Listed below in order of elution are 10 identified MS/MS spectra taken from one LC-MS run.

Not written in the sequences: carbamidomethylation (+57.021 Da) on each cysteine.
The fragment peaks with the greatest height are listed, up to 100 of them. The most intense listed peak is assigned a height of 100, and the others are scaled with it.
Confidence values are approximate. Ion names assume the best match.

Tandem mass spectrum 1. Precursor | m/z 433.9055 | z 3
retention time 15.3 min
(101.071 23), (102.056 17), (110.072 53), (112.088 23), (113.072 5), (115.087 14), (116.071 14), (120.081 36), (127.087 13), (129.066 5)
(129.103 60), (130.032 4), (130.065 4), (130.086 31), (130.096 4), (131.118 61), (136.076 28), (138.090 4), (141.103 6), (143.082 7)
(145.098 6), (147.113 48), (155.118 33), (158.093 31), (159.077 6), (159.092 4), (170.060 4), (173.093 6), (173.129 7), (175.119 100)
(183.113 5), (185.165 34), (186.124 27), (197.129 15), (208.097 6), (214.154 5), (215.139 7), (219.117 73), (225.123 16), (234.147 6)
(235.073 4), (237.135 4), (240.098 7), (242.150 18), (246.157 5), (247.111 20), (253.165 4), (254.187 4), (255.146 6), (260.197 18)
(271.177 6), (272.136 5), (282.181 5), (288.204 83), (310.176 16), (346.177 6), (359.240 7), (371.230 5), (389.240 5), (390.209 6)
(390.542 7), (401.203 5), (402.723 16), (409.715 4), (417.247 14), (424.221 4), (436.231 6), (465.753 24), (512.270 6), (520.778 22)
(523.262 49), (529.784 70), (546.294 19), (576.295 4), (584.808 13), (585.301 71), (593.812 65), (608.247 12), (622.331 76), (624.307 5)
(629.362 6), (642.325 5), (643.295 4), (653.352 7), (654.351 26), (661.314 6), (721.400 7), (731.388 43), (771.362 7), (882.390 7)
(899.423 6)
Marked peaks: 175.119 [y1] | 288.204 [y2] | 417.247 [y3] | 546.294 [y4] | 661.314 [y5] | 465.753 [y7(2+)] | 529.784 [y8(2+)] | 593.812 [y9(2+)] | 242.150 [b2] | 158.093 [y1-NH3] | 271.177 [y2-NH3] | 520.778 [y8-H2O(2+)] | 584.808 [y9-H2O(2+)] | 585.301 [y9-NH3(2+)] | 225.123 [b2-NH3] | 214.154 [a2] | 101.071 [immonium Q] | 102.056 [immonium E] | 112.088 [immonium R-NH3]
Suggested sequence: LQQLRDEELR
Match confidence: 99%

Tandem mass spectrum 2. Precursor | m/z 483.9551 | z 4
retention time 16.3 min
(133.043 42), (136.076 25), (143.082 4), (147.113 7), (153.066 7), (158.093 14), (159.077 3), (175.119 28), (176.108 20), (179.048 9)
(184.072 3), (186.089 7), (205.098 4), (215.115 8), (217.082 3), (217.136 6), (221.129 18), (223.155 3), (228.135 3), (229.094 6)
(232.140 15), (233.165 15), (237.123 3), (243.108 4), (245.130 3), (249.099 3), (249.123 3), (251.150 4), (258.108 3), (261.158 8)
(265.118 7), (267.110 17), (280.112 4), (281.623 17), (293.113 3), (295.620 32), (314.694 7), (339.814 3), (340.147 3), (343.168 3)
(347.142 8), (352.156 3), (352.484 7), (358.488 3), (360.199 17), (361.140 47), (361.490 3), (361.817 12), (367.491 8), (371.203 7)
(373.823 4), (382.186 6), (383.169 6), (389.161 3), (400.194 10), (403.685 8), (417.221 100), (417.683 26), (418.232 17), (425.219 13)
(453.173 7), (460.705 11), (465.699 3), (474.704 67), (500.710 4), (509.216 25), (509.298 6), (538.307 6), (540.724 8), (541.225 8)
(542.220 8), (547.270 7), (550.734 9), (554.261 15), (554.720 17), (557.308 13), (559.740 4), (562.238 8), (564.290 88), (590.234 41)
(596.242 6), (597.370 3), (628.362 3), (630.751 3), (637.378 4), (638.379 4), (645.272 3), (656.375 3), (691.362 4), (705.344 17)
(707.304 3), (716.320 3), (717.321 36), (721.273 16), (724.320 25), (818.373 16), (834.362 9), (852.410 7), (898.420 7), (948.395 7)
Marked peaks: 175.119 [y1] | 232.140 [y2] | 360.199 [y3] | 417.221 [y4] | 564.290 [y5] | 724.320 [y6] | 267.110 [b2] | 453.173 [b4] | 590.234 [b5] | 295.620 [b5(2+)] | 721.273 [b6] | 361.140 [b6(2+)] | 834.362 [b7] | 417.683 [b7(2+)] | 948.395 [b8] | 474.704 [b8(2+)] | 554.720 [b9(2+)] | 158.093 [y1-NH3] | 215.115 [y2-NH3] | 400.194 [y4-NH3] | 541.225 [y9-H2O(2+)] | 249.099 [b2-H2O] | 465.699 [b8-H2O(2+)] | 596.242 [b10-H2O(2+)] | 562.238 [a5] | 186.089 [internal-GQ] | 205.098 [internal-FG] | 217.136 [internal-ML-CO] | 228.135 [internal-LN] | 243.108 [internal-GQG] | 245.130 [internal-ML] | 133.043 [immonium C(cam)]
Suggested sequence: HEEGHMLNCTCFGQGR
Match confidence: 99%

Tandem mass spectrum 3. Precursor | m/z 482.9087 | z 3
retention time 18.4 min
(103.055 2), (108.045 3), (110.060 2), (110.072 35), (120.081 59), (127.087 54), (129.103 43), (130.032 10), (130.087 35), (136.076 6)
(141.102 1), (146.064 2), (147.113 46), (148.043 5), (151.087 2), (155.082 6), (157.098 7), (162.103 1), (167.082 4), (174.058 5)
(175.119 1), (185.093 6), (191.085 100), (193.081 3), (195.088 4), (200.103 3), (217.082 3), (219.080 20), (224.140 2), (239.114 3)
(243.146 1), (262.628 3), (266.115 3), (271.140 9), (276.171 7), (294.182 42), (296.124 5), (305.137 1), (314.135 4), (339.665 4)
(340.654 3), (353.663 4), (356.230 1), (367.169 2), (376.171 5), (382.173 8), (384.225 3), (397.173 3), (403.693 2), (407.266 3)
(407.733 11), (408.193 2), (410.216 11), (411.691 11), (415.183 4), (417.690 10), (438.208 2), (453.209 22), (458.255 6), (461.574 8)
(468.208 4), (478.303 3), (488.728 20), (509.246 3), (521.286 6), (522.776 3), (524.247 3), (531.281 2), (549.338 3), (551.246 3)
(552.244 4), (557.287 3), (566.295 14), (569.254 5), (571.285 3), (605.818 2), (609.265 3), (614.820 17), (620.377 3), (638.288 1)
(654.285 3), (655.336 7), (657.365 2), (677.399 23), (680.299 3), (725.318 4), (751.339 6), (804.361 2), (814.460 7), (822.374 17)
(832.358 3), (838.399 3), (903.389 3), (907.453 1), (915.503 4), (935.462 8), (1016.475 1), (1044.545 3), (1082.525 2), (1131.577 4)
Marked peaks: 147.113 [y1] | 294.182 [y2] | 407.266 [y3] | 478.303 [y4] | 549.338 [y5] | 620.377 [y6] | 677.399 [y7] | 814.460 [y8] | 407.733 [y8(2+)] | 915.503 [y9] | 458.255 [y9(2+)] | 1044.545 [y10] | 522.776 [y10(2+)] | 1131.577 [y11] | 566.295 [y11(2+)] | 614.820 [y12(2+)] | 410.216 [y12(3+)] | 219.080 [b2] | 129.103 [y1-H2O] | 130.087 [y1-NH3] | 276.171 [y2-H2O] | 557.287 [y11-H2O(2+)] | 605.818 [y12-H2O(2+)] | 155.082 [b2-CH4SO] | 468.208 [b5-CH4SO] | 569.254 [b6-CH4SO] | 191.085 [a2] | 461.574 [parent-CH4SO(3+)] | 157.098 [internal-PS-CO] | 167.082 [internal-PS-H2O] | 185.093 [internal-PS] | 195.088 [internal-HG] | 200.103 [internal-GAA] | 217.082 [internal-SE] | 239.114 [internal-TH] | 271.140 [internal-GAAA] | 296.124 [internal-PSE-H2O] | 314.135 [internal-PSE] | 415.183 [internal-PSET] | 552.244 [internal-PSETH] | 609.265 [internal-PSETHG] | 110.072 [immonium H] | 120.081 [immonium F]
Suggested sequence: M(+15.99)APSETHGAAAIFK
Match confidence: 99%

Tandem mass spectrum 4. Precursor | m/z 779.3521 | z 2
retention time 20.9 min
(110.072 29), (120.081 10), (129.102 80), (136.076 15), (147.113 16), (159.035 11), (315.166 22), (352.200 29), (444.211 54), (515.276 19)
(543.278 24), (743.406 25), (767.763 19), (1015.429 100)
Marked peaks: 147.113 [y1] | 1015.429 [y8] | 315.166 [b3] | 444.211 [b4] | 543.278 [b5] | 129.102 [y1-H2O] | 120.081 [immonium F] | 136.076 [immonium Y]
Suggested sequence: ADKEVPCYAFDDK
Match confidence: 90%

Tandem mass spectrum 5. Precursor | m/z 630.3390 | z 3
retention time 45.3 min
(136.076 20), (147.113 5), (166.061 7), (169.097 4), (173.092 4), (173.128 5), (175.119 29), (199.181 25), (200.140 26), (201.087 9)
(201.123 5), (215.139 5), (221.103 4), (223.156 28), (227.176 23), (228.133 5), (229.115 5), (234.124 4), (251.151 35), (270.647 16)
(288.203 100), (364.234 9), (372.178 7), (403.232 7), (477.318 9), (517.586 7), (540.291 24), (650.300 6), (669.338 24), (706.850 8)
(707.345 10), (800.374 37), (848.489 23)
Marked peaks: 175.119 [y1] | 288.203 [y2] | 403.232 [y3] | 540.291 [y4] | 270.647 [y4(2+)] | 669.338 [y5] | 800.374 [y6] | 650.300 [y10(2+)] | 706.850 [y11(2+)] | 227.176 [b2] | 477.318 [b4] | 848.489 [b7] | 199.181 [a2] | 223.156 [internal-LH-CO] | 251.151 [internal-LH] | 364.234 [internal-LLH] | 372.178 [internal-LEE]
Suggested sequence: LLLHLEELQMEHDIR
Match confidence: 99%

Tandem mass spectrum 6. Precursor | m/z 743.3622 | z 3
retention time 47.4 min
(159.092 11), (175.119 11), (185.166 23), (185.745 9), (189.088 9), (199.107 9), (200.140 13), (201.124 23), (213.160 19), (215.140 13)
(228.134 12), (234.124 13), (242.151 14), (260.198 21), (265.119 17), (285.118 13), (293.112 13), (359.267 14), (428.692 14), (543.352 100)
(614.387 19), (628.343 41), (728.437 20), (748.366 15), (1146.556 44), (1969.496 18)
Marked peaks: 260.198 [y2] | 359.267 [y3] | 543.352 [y5] | 614.387 [y6] | 728.437 [y7] | 1146.556 [y11] | 189.088 [b2] | 215.140 [y4-NH3(2+)] | 285.118 [b3-H2O] | 185.166 [internal-VI-CO] | 200.140 [internal-NI-CO] | 201.124 [internal-IS] | 213.160 [internal-VI] | 228.134 [internal-NI] | 265.119 [internal-YE-CO] | 293.112 [internal-YE]
Suggested sequence: STNINFYEISSDENAPSVIK
Match confidence: 90%

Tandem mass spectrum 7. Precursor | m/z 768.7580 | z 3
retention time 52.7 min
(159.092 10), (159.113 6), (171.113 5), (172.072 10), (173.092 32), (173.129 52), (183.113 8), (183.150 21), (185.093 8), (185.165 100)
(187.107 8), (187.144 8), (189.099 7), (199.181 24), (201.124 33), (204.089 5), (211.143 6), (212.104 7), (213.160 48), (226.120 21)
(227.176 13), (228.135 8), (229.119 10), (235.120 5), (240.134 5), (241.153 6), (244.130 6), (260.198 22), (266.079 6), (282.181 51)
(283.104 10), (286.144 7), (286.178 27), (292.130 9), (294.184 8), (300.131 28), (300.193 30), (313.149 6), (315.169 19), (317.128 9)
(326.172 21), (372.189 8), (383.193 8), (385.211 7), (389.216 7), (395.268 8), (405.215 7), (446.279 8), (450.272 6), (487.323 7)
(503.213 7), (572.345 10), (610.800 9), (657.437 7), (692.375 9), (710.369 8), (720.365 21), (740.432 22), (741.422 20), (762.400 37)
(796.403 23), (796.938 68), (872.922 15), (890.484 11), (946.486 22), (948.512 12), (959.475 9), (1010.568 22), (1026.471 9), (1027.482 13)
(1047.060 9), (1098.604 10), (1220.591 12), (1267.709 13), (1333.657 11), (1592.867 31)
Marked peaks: 260.198 [y2] | 187.144 [y3(2+)] | 487.323 [y4] | 657.437 [y6] | 1010.568 [y9] | 1267.709 [y12] | 1592.867 [y15] | 796.938 [y15(2+)] | 946.486 [y18(2+)] | 213.160 [b2] | 300.193 [b3] | 282.181 [b3-H2O] | 395.268 [b4-H2O] | 185.165 [a2] | 300.131 [internal-NGQ] | 315.169 [internal-SIN] | 326.172 [internal-PLD] | 372.189 [internal-SING] | 383.193 [internal-PLDG]
Suggested sequence: IVSINGQPLDGLSHTDAVNLLK
Match confidence: 90%

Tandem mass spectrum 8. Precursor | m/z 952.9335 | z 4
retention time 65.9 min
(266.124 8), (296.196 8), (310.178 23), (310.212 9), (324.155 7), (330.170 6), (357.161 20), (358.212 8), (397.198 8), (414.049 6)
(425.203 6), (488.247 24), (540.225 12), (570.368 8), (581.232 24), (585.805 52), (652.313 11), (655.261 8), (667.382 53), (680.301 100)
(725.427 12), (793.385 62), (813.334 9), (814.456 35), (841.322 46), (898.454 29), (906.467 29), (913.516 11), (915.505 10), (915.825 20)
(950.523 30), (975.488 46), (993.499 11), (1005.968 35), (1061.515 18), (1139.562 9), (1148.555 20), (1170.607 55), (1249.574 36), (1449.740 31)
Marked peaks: 310.178 [y2] | 667.382 [y5] | 814.456 [y6] | 913.516 [y7] | 1170.607 [y9] | 585.805 [y9(2+)] | 1005.968 [y17(2+)] | 266.124 [b2] | 581.232 [b5] | 680.301 [b6] | 793.385 [b7] | 397.198 [b7(2+)] | 906.467 [b8] | 993.499 [b9] | 975.488 [b9-H2O] | 488.247 [b9-H2O(2+)] | 324.155 [internal-PPE] | 357.161 [internal-PCV] | 358.212 [internal-PFI] | 425.203 [internal-PPET] | 655.261 [internal-PPETDD]
Suggested sequence: HQDEAVILSYVNGDPCPPETDDGEPCVFPFIYK
Match confidence: 90%

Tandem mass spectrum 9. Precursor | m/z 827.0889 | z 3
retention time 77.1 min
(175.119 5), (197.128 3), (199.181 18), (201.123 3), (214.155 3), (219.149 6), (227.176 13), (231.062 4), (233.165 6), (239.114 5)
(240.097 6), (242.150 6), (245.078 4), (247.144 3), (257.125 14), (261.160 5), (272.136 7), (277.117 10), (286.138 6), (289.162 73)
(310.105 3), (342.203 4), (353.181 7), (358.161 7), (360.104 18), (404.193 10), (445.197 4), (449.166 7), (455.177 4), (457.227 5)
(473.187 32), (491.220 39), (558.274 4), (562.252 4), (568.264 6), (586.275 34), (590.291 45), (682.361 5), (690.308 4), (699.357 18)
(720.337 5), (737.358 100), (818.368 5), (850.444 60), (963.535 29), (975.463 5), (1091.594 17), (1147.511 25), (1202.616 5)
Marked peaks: 175.119 [y1] | 289.162 [y2] | 404.193 [y3] | 491.220 [y4] | 590.291 [y5] | 737.358 [y6] | 850.444 [y7] | 963.535 [y8] | 1091.594 [y9] | 227.176 [b2] | 342.203 [b3] | 457.227 [b4] | 586.275 [b5] | 699.357 [b6] | 975.463 [b8] | 1147.511 [b10] | 272.136 [y2-NH3] | 720.337 [y6-NH3] | 1202.616 [y10-NH3] | 568.264 [b5-H2O] | 199.181 [a2] | 558.274 [a5] | 214.155 [internal-IQ-CO] | 219.149 [internal-FV-CO] | 231.062 [internal-DD] | 233.165 [internal-IF-CO] | 242.150 [internal-IQ] | 245.078 [internal-DE] | 247.144 [internal-FV] | 257.125 [internal-QQ] | 261.160 [internal-IF] | 277.117 [internal-FE] | 286.138 [internal-GDI] | 358.161 [internal-DEI] | 360.104 [internal-DDE] | 449.166 [internal-FEGD] | 473.187 [internal-LDDE]
Suggested sequence: ILDDEIFEGDIQQLLFVSDNR
Match confidence: 99%

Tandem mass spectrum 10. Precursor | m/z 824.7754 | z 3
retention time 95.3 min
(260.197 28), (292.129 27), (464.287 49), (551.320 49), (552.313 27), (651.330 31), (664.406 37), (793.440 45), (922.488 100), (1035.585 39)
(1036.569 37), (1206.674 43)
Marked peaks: 260.197 [y2] | 464.287 [y4] | 551.320 [y5] | 664.406 [y6] | 793.440 [y7] | 922.488 [y8] | 292.129 [internal-SGF]
Suggested sequence: GGNNLAAELEANLGLIEEISGFLK
Match confidence: 90%

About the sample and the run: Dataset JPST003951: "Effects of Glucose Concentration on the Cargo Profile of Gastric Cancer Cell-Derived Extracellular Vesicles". Origin (species): Mus musculus. The study asks how glucose availability shapes the cargo of extracellular vesicles released by gastric cancer cells. GAN-KP mouse gastric cancer cells were cultured in normal glucose, high glucose or long-term high glucose (a model of chronic diabetes), and EVs from the conditioned media were profiled by proteomics and transcriptomics. Recorded for this sample: strain: GAN-KP gastric cancer cells; material: extracellular vesicles from conditioned medium. enzyme=trypsin. Instrument: Q Exactive.